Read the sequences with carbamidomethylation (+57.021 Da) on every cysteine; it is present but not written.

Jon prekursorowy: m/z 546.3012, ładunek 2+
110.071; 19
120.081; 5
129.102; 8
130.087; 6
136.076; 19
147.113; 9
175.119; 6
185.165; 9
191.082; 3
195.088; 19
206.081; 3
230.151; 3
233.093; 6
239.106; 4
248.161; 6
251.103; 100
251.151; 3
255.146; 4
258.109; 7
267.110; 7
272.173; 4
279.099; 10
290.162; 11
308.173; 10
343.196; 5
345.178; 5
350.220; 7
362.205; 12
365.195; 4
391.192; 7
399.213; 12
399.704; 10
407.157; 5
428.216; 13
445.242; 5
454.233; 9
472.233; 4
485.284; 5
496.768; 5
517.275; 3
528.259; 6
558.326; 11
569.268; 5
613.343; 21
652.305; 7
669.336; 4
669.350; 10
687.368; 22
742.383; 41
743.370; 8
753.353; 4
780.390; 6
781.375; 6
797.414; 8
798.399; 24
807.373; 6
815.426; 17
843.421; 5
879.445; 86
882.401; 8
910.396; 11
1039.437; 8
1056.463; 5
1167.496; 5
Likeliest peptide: VIHEQVNPR, high
PTMs: none
Theoretical neutral mass: 1090.5883 Da
Precursor mass error: -0.5 ppm
Matched intensity: 28%
Cleavages seen: 7 of 8
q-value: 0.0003
Source protein: DNA topoisomerase 2-alpha (Top2a, Q01320)
Precursor neutral mass: 1090.588 Da
Interpreted peaks: y7 at 879.445, y6 at 742.383, y5 at 613.343, imm. H at 110.071, a2 at 185.165, b3 at 350.220, y1 at 175.119, y4 at 485.284, y8²⁺ at 496.768, y2 at 272.173, y2-NH3 at 255.146

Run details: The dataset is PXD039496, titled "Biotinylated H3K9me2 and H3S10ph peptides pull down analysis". organism=Mus musculus. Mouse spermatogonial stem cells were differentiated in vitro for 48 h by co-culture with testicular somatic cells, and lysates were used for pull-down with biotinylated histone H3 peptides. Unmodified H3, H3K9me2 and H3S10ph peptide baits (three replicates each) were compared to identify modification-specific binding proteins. Recorded for this sample: strain: EGFP-SSC cell line; material: spermatogonial stem cell lysate; treatment: H3K9me2 peptide bait; time: 48 h differentiation co-culture; extract: biotin-streptavidin peptide pull-down, on-bead digest. The protein sample was treated with trypsin for digestion. The data come from Orbitrap Fusion Lumos. Fragments with a clear isotope pattern were recalculated as singly charged ions.